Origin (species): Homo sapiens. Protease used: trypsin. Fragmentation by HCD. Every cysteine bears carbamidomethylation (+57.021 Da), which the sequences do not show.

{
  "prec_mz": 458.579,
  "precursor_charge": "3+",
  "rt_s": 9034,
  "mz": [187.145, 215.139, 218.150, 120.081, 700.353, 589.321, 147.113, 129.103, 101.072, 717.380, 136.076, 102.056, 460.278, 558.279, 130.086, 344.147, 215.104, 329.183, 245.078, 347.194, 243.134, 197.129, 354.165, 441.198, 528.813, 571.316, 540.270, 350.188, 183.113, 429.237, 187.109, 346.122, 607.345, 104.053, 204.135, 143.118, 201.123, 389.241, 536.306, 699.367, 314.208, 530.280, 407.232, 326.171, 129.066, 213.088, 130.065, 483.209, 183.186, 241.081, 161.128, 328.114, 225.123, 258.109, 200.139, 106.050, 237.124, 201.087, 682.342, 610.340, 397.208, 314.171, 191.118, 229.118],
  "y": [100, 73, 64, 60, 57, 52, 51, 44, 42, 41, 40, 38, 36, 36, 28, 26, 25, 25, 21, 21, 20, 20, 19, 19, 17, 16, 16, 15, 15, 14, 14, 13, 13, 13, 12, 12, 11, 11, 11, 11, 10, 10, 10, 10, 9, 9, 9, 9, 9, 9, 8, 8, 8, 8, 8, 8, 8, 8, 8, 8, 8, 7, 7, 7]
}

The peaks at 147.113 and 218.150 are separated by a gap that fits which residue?
A residue mass of 71.037, that of alanine (A), matches the observed gap of 71.037.

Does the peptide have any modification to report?
No reportable modification.

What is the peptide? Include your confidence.
  TLVDEVQELEAK, probability 99%

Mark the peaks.
m/z 101.07: Q immonium
m/z 102.06: E immonium
m/z 129.10: y1-H2O
m/z 130.09: y1-NH3
m/z 147.11: y1
m/z 187.11: internal-VD-CO
m/z 187.15: a2
m/z 197.13: b2-H2O
m/z 200.14: y2-H2O
m/z 201.09: internal-EA
m/z 201.12: y2-NH3
m/z 215.10: internal-VD
m/z 215.14: b2
m/z 218.15: y2
m/z 225.12: internal-EL-H2O
m/z 229.12: internal-EV
m/z 243.13: internal-EL
m/z 245.08: internal-DE
m/z 258.11: internal-QE
m/z 314.17: internal-LEA
m/z 314.21: b3
m/z 329.18: y3-H2O
m/z 344.15: internal-VDE
m/z 347.19: y3
m/z 350.19: y6-H2O^2
m/z 429.24: b4
m/z 460.28: y4
m/z 530.28: a5
m/z 540.27: b5-H2O
m/z 558.28: b5
m/z 571.32: y5-H2O
m/z 589.32: y5
m/z 699.37: y6-H2O
m/z 700.35: y6-NH3
m/z 717.38: y6

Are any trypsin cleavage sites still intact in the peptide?
No, none.

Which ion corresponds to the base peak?
That peak, m/z 187.145, is a2: the first 2 residues (TL), charge 1+, minus CO.

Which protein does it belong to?
Phospholipid-transporting ATPase IA (ATP8A1, Q9Y2Q0), residues 1079 to 1090.